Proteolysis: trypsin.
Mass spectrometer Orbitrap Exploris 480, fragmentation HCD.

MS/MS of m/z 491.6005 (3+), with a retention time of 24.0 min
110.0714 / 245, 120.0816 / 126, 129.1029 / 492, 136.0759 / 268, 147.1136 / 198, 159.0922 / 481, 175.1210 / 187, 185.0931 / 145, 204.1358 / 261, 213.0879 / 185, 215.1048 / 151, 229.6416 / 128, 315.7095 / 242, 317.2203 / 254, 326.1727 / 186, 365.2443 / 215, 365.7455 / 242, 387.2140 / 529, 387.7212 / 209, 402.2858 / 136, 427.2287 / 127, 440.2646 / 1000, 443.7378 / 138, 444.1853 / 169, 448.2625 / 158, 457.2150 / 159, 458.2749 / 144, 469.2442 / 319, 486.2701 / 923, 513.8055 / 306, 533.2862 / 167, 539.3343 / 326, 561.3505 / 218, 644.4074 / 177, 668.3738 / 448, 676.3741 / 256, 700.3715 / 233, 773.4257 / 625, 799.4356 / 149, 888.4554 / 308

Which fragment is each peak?
- y1, 147.1136
- y2, 204.1358
- y3, 317.2203
- y4, 448.2625
- y5, 561.3505
- y6, 676.3741
- y7, 773.4257
- y7++, 387.2140
- y8, 888.4554
- b5, 486.2701
- b7, 700.3715
- y1-H2O, 129.1029
- b5-NH3, 469.2442
- a5, 458.2749
- internal PDL, 326.1727
- internal PDLM, 457.2150

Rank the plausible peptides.
SKGNVVDPDLMIGK
Chance of being right: 99%
Not ruled out: -

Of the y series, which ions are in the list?
y1, y2, y3, y4, y5, y6, y7 and y8.

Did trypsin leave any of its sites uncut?
Yes; the enzyme missed 1, after K2.

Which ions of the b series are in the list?
b5 and b7.